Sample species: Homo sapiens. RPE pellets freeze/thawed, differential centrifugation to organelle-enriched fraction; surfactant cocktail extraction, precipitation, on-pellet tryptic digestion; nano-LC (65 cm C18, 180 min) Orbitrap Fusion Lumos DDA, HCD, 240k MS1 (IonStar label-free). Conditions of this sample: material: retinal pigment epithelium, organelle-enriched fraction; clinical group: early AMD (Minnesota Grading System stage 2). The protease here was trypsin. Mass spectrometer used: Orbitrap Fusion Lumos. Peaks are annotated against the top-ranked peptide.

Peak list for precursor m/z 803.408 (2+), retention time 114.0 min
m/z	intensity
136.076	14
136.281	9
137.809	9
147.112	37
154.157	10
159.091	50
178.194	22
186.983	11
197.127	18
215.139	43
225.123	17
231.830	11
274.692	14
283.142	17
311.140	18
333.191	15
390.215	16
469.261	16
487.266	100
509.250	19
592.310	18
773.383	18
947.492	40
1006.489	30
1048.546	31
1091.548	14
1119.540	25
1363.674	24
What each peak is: 147.112 [y1 +K]; 333.191 [y2 +W]; 390.215 [y3 +G]; 487.266 [y4 +P]; 947.492 [y8]; 1048.546 [y9 +T]; 1363.674 [y12 +DSI]; 1006.489 [b9]; 1119.540 [b10 +L]; 225.123 [b2-H2O]; 215.139 [a2]; 159.091 [Imm-W]
Best match: ELDSITPEVLPGWK and a sodium ion in place of a proton (+21.982 Da), position not fixed by the fragments
Confidence: fairly confident, 90%
Species: Homo sapiens; Precursor neutral mass: 1604.801 Da